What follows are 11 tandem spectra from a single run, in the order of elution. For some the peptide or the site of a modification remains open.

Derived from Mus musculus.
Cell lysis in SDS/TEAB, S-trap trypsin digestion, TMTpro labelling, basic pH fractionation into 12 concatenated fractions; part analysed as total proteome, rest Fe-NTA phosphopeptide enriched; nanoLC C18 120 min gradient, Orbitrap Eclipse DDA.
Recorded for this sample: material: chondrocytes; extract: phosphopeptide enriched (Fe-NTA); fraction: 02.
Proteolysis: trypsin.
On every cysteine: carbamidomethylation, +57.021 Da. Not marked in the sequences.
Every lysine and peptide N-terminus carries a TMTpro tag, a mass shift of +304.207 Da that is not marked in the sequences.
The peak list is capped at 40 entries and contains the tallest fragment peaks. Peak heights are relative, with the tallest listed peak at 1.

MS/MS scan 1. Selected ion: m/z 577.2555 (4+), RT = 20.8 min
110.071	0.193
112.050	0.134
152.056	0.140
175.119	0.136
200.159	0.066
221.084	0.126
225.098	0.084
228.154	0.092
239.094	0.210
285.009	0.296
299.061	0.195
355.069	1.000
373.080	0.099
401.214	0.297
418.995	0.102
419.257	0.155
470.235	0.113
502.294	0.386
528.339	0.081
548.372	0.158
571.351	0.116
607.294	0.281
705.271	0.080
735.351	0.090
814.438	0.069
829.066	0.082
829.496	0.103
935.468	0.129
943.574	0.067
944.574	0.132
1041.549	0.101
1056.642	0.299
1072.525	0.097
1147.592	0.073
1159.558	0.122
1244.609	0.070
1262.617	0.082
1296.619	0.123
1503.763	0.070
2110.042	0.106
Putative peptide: NT[+79.9663]PSQHSHSIQHS[+79.9663]PER
Chance of being right: 95%
Next best: NTPS[+79.9663]QHSHSIQHS[+79.9663]PER (prob. 5%)
Theoretical neutral mass: 2304.9963 Da | Precursor error: -1.5 ppm | Explained intensity: 38% | Backbone bonds with an ion: 4 of 15 | Source protein: Bcl-2-associated transcription factor 1 (Bclaf1, Q8K019)
Assignments (best match): 110.07 (immonium H); 175.12 (y1); 401.21 (y3); 419.26 (b1); 470.24 (y4-H3PO4); 502.29 (b2-H3PO4); 607.29 (y5-H3PO4); 705.27 (y5); 735.35 (y6-H3PO4); 814.44 (b5-H3PO4); 935.47 (y8-H3PO4); 1072.53 (y9-H3PO4); 1159.56 (y10-H3PO4); 1262.62 (b9-H3PO4); 1296.62 (y11-H3PO4); 1503.76 (b11-H3PO4)

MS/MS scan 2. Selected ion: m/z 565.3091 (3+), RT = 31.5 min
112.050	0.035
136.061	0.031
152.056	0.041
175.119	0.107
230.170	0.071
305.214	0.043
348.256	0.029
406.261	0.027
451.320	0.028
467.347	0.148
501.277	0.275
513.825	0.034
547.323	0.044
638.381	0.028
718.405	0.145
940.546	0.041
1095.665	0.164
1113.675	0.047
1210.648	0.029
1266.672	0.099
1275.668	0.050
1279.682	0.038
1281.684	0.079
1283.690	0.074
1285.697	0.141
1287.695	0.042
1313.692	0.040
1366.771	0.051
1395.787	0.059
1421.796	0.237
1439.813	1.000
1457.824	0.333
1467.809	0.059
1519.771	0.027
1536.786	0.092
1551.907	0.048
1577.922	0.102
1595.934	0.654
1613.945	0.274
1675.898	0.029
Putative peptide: TSTKS[+79.9663]PTQR
Chance of being right: 85%
Theoretical neutral mass: 1692.9057 Da | Precursor error: -0.1 ppm | Explained intensity: 13% | Backbone bonds with an ion: 4 of 8 | Source protein: Pleckstrin homology domain-containing family M member 2 (Plekhm2, Q80TQ5)
Assignments: 175.12 (y1); 305.21 (intact tag); 406.26 (b1); 501.28 (y4); 513.83 (b4 2+); 1095.67 (b5-H3PO4)

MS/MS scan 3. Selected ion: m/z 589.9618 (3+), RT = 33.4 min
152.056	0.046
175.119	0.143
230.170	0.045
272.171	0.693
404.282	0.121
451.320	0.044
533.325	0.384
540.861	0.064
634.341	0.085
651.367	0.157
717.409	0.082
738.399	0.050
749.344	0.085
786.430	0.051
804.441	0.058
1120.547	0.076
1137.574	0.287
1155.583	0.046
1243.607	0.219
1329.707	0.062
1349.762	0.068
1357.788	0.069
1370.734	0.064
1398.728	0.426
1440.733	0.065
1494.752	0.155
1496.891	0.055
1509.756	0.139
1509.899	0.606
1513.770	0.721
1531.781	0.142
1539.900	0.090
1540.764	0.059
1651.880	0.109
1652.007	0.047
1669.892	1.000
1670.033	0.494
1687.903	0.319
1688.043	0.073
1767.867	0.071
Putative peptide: VEPSSQSPGRS[+79.9663]PR
Chance of being right: 99%
Theoretical neutral mass: 1766.8637 Da | Precursor error: -0.1 ppm | Explained intensity: 35% | Backbone bonds with an ion: 8 of 12 | Source protein: ELKS/Rab6-interacting/CAST family member 1 (Erc1, Q99MI1)
Assignments: 175.12 (y1); 272.17 (y2); 404.28 (b1); 533.33 (b2); 651.37 (y6-H3PO4); 717.41 (b4); 738.40 (y7-H3PO4); 749.34 (y6); 786.43 (b5-H2O); 804.44 (b5); 1137.57 (y11-H3PO4); 1329.71 (b10); 1398.73 (b11-H3PO4); 1767.87 (prec)

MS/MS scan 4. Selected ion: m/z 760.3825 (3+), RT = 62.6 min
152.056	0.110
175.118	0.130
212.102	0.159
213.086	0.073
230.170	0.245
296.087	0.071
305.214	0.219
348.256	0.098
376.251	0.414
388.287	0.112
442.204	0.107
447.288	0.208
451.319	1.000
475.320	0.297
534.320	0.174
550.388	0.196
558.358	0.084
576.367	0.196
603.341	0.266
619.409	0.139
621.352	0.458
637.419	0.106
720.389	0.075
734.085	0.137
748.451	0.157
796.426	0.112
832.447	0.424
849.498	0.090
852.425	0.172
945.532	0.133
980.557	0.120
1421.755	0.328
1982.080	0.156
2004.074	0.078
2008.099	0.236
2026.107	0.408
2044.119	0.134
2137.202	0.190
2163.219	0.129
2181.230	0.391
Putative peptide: AASSPNLSNGETES[+79.9663]VK
Chance of being right: 45%
Next best: AASSPNLSNGET[+79.9663]ESVK (prob. 40%); AASSPNLS[+79.9663]NGETESVK (prob. 10%)
Assignments (best match): 212.10 (int. PN); 305.21 (intact tag); 348.26 (a1); 376.25 (b1); 447.29 (b2); 451.32 (y1); 534.32 (b3); 550.39 (y2); 603.34 (b4-H2O); 619.41 (y3-H3PO4); 621.35 (b4); 748.45 (y4-H3PO4); 832.45 (b6); 849.50 (y5-H3PO4); 945.53 (b7)

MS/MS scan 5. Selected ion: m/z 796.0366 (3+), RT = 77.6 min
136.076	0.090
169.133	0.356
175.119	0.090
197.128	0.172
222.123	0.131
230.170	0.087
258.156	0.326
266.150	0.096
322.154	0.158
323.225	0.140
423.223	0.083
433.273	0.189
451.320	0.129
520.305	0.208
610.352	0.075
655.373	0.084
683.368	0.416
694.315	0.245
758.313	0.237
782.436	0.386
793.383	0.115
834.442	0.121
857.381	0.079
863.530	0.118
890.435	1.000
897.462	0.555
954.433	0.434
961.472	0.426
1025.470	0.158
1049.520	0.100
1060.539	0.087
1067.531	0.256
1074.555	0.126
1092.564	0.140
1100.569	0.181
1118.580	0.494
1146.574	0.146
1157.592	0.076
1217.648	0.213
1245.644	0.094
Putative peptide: QSYVDTS[+79.9663]PVAPVSYADM[+15.9949]R
Chance of being right: 85%
Next best: QSYVDT[+79.9663]SPVAPVSYADM[+15.9949]R (prob. 15%)
Theoretical neutral mass: 2385.0884 Da | Precursor error: -0.2 ppm | Explained intensity: 65% | Backbone bonds with an ion: 11 of 17 | Source protein: Insulin receptor substrate 1 (Irs1, P35569)
Assignments (best match): 136.08 (immonium Y); 175.12 (y1); 258.16 (y2-CH4SO); 322.15 (y2); 433.27 (b1); 520.31 (b2); 655.37 (a3); 683.37 (b3); 694.32 (y6-CH4SO); 758.31 (y6); 782.44 (b4); 793.38 (y7-CH4SO); 857.38 (y7); 890.44 (y8-CH4SO); 897.46 (b5); 954.43 (y8); 961.47 (y9-CH4SO); 1025.47 (y9); 1060.54 (y10-CH4SO); 1067.53 (b7-H3PO4); 1157.59 (y11-CH4SO)

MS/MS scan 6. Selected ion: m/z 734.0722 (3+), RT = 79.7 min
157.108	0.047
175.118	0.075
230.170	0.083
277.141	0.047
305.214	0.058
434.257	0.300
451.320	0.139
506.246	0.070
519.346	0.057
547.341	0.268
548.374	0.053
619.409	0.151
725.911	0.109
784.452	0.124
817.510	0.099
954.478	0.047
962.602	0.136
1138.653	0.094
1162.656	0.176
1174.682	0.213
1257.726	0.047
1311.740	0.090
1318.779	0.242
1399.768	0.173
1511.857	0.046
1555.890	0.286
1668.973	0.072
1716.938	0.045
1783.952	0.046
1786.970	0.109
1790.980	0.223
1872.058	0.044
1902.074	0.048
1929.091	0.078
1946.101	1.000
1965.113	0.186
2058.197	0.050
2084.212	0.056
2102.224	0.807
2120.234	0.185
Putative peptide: EIPAS[+79.9663]PTRFPTPAK
Chance of being right: 98%
Theoretical neutral mass: 2199.1950 Da | Precursor error: -0.1 ppm | Explained intensity: 31% | Backbone bonds with an ion: 6 of 13 | Source protein: Maternal embryonic leucine zipper kinase (Melk, Q61846)
Assignments: 305.21 (intact tag); 434.26 (b1); 451.32 (y1); 519.35 (a2); 547.34 (b2); 619.41 (y3); 784.45 (b5-H3PO4); 817.51 (y5); 1138.65 (b8-H3PO4); 1318.78 (y9); 1555.89 (y12-H3PO4); 1668.97 (y13-H3PO4)

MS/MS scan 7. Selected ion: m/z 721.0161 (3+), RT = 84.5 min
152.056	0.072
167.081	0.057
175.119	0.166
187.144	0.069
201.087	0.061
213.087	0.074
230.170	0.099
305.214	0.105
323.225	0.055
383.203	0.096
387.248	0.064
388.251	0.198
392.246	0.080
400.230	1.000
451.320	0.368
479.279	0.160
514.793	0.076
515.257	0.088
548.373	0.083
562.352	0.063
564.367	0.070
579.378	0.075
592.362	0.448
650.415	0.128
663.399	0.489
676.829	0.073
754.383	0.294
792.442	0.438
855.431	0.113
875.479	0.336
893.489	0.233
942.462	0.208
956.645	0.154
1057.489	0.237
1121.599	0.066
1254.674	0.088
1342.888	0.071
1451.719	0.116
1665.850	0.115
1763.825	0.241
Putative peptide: SSLAETLDSTGS[+79.9663]LDPQR
Chance of being right: 95%
Theoretical neutral mass: 2160.0272 Da | Precursor error: -0.3 ppm | Explained intensity: 68% | Backbone bonds with an ion: 10 of 16 | Source protein: Solute carrier family 23 member 2 (Slc23a2, Q9EPR4)
Assignments: 175.12 (y1); 201.09 (int. AE); 213.09 (int. DP); 305.21 (intact tag); 383.20 (y3-NH3); 392.25 (b1); 400.23 (y3); 479.28 (b2); 515.26 (y4); 564.37 (a3); 592.36 (b3); 663.40 (b4); 754.38 (y7-H3PO4); 792.44 (b5); 855.43 (y8-H3PO4); 875.48 (b6-H2O); 893.49 (b6); 942.46 (y9-H3PO4); 1057.49 (y10-H3PO4); 1121.60 (b8)

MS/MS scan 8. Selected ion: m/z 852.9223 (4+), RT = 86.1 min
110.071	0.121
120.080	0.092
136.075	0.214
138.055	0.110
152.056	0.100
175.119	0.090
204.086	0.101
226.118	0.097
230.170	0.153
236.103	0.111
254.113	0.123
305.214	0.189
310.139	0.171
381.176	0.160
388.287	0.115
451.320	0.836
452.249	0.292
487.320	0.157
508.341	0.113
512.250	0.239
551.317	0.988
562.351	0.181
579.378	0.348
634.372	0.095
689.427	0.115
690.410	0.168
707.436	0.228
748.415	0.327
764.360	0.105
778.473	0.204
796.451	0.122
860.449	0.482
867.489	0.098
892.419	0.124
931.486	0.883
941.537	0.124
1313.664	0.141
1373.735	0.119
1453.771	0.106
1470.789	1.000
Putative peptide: M[+15.9949]VPPDAPSSVSTGS[+79.9663]PQPPSFTYAQQK
Chance of being right: 45%
Next best: M[+15.9949]VPPDAPS[+79.9663]SVSTGSPQPPSFTYAQQK (prob. 15%); M[+15.9949]VPPDAPSS[+79.9663]VSTGSPQPPSFTYAQQK (prob. 15%); M[+15.9949]VPPDAPSSVS[+79.9663]TGSPQPPSFTYAQQK (prob. 10%)
Source protein: Zyxin (Zyx, Q62523)
Assignments (best match): 120.08 (immonium F); 136.08 (immonium Y); 226.12 (int. PQ); 305.21 (intact tag); 310.14 (int. PPD); 381.18 (int. PPDA); 451.32 (y1); 452.25 (b1); 487.32 (b2-CH4SO); 551.32 (b2); 562.35 (y2-NH3); 579.38 (y2); 689.43 (y3-H2O); 690.41 (y3-NH3); 707.44 (y3); 778.47 (y4); 796.45 (b5-CH4SO); 860.45 (b5); 867.49 (b6-CH4SO); 931.49 (b6); 941.54 (y5); 1373.74 (y9); 1453.77 (y10-NH3); 1470.79 (y10)

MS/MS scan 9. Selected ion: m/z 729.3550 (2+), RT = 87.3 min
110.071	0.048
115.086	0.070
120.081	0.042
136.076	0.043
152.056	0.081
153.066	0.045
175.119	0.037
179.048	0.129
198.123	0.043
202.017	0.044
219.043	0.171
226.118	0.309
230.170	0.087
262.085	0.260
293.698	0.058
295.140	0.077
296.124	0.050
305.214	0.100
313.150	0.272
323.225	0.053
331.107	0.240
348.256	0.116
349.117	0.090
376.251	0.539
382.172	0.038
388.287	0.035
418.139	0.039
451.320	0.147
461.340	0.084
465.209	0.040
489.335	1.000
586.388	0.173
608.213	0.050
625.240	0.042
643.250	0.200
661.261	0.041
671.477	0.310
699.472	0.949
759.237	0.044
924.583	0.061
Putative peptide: ALPLPQSST[+79.9663]C
Chance of being right: 60%
Next best: ALPLPQSS[+79.9663]TC (prob. 25%); ALPLPQS[+79.9663]STC (prob. 10%)
Source protein: Insulin-like growth factor 1 receptor (Igf1r, Q60751)
Assignments (best match): 179.05 (y1); 198.12 (int. PQ-CO); 226.12 (int. PQ); 262.09 (y2-H3PO4); 295.14 (int. PQS-H2O); 305.21 (intact tag); 313.15 (int. PQS); 348.26 (a1); 349.12 (y3-H3PO4); 376.25 (b1); 461.34 (a2); 489.34 (b2); 586.39 (b3); 661.26 (y6-H3PO4); 671.48 (a4); 699.47 (b4); 759.24 (y6); 924.58 (b6)

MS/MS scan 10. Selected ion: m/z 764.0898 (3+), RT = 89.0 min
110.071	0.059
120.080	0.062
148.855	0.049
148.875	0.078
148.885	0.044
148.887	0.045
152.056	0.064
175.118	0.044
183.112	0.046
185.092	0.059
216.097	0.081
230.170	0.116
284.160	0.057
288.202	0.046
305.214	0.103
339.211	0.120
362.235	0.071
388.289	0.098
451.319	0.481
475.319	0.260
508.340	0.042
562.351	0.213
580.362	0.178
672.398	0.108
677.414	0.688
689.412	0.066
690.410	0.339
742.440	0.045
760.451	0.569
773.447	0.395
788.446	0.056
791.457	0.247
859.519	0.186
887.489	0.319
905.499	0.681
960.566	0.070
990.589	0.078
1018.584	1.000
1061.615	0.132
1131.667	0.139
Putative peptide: GISQTNLITTVT[+79.9663]PEK
Chance of being right: 99%
Theoretical neutral mass: 2289.2478 Da | Precursor error: -0.1 ppm | Explained intensity: 86% | Backbone bonds with an ion: 11 of 14
Assignments: 216.10 (int. SQ); 305.21 (intact tag); 339.21 (y3 2+); 362.24 (b1); 451.32 (y1); 475.32 (b2); 562.35 (b3); 580.36 (y2); 672.40 (b4-H2O); 677.41 (y3); 690.41 (b4); 760.45 (y4-H3PO4); 773.45 (b5-H2O); 791.46 (b5); 859.52 (y5-H3PO4); 887.49 (b6-H2O); 905.50 (b6); 960.57 (y6-H3PO4); 990.59 (a7); 1018.58 (b7); 1061.62 (y7-H3PO4); 1131.67 (b8)

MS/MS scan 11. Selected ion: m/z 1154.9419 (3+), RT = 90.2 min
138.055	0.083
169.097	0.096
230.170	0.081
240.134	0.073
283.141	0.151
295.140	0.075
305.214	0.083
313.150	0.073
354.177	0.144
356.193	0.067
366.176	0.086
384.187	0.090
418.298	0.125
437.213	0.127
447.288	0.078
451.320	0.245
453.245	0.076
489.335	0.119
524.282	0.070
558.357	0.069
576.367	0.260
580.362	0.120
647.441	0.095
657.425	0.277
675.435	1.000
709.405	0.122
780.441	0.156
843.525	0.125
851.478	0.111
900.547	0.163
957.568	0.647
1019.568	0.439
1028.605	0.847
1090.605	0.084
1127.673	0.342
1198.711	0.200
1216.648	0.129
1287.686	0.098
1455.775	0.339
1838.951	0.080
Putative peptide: LASVPAGGAVAVSAAPGSAAPAAGS[+79.9663]APAAAEEK
Chance of being right: 99%
Theoretical neutral mass: 3461.8053 Da | Precursor error: -0.4 ppm | Explained intensity: 91% | Backbone bonds with an ion: 17 of 32
Assignments: 169.10 (int. PA); 240.13 (int. AAP); 283.14 (int. PAGG); 305.21 (intact tag); 313.15 (int. APGS); 354.18 (int. PAGGA); 384.19 (int. PGSAA); 418.30 (b1); 451.32 (y1); 453.25 (y6-NH3 2+); 489.34 (b2); 558.36 (b3-H2O); 576.37 (b3); 580.36 (y2); 647.44 (a4); 657.43 (b4-H2O); 675.44 (b4); 709.41 (y3); 780.44 (y4); 843.53 (b6); 851.48 (y5); 900.55 (b7); 957.57 (b8); 1019.57 (y7); 1028.61 (b9); 1090.61 (y8); 1127.67 (b10); 1198.71 (b11); 1216.65 (y10-H3PO4); 1287.69 (y11-H3PO4); 1455.78 (y13-H3PO4); 1838.95 (y18-H3PO4)